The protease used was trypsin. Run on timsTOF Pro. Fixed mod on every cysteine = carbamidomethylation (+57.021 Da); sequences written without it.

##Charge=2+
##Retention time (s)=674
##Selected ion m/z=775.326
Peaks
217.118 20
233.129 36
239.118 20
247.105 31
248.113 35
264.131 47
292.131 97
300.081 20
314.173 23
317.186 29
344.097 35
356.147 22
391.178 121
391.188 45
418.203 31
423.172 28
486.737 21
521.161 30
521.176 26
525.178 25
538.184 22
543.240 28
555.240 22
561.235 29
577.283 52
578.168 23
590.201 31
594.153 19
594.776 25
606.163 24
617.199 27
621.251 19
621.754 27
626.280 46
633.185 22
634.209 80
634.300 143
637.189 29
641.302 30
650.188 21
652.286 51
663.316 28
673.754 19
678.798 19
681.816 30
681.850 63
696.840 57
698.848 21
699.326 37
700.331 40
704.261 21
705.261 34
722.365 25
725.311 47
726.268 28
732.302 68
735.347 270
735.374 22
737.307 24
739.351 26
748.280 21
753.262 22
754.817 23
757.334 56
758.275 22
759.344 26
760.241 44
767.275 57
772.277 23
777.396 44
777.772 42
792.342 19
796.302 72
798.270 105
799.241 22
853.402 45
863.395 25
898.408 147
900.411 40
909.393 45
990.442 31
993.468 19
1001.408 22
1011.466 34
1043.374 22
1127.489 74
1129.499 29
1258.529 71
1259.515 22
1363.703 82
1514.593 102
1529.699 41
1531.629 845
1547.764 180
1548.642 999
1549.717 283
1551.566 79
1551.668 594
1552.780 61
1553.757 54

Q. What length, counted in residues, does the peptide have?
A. Residues: 13.

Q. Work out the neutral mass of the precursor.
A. From (m/z − 1.00728) × 2 we get 1548.637 Da.

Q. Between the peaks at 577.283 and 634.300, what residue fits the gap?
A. The residue matching the gap of 57.017 is glycine (G), residue mass 57.021.

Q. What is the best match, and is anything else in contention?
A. QYMDNYTGSVN[+0.9840]EK
Assignment confidence: 90%

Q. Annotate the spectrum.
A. 391.178 is y3+ +N[+0.9840]EK | 577.283 is y5+ +SV | 634.300 is y6+ +G | 735.347 is y7+ +T | 898.408 is y8+ +Y | 1127.489 is y10+ +DN | 1258.529 is y11+ +M | 292.131 is b2+ +QY | 423.172 is b3+ +M | 555.240 is y10-H2O++ | 621.251 is y11-NH3++ | 521.176 is b4-NH3+ | 798.270 is b6-NH3+ | 1043.374 is b9-NH3+ | 264.131 is a2+ | 621.754 is y11-NH3++ isotope

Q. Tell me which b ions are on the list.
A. b2 and b3.

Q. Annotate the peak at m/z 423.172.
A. The m/z 423.172 peak is b3+, meaning the first 3 residues (QYM), charge 1+.

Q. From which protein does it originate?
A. Polyribonucleotide nucleotidyltransferase (pnp, B2UNA9), residues 363 to 375.